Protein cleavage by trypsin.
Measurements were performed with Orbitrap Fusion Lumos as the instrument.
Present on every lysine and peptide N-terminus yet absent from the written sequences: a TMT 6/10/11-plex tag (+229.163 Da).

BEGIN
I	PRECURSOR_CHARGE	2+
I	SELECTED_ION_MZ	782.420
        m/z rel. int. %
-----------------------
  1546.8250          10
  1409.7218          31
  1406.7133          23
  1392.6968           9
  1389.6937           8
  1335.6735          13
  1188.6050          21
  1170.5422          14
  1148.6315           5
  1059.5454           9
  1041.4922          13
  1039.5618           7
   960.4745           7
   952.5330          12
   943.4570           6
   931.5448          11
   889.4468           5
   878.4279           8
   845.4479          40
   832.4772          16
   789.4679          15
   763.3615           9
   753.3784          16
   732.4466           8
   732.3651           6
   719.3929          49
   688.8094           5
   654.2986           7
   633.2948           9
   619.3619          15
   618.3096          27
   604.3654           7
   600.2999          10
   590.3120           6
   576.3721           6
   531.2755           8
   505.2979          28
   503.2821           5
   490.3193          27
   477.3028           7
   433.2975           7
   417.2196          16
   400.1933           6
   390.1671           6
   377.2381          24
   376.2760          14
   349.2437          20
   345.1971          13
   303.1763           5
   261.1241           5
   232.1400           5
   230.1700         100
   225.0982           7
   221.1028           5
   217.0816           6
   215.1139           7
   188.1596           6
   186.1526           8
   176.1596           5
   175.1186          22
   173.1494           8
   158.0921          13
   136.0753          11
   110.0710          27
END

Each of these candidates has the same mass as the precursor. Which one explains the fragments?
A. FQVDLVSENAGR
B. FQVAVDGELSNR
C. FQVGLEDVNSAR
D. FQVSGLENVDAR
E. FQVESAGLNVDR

Best fit: A
Compare the matched b and y ions: 15 for A, 9 for B, 7 for C, 7 for D and 7 for E.

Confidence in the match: firm
Fragment ions: y1 at 175.1186 | y2 at 232.1400 | y3 at 303.1763 | y4 at 417.2196 | y6 at 633.2948 | y7 at 732.3651 | y8 at 845.4479 | y9 at 960.4745 | y10 at 1059.5454 | b1 at 377.2381 | b2 at 505.2979 | b3 at 604.3654 | b4 at 719.3929 | b5 at 832.4772 | b6 at 931.5448 | y1-NH3 at 158.0921 | y2-NH3 at 215.1139 | y4-NH3 at 400.1933 | a1 at 349.2437 | a2 at 477.3028 | a3 at 576.3721 | cleaved tag at 230.1700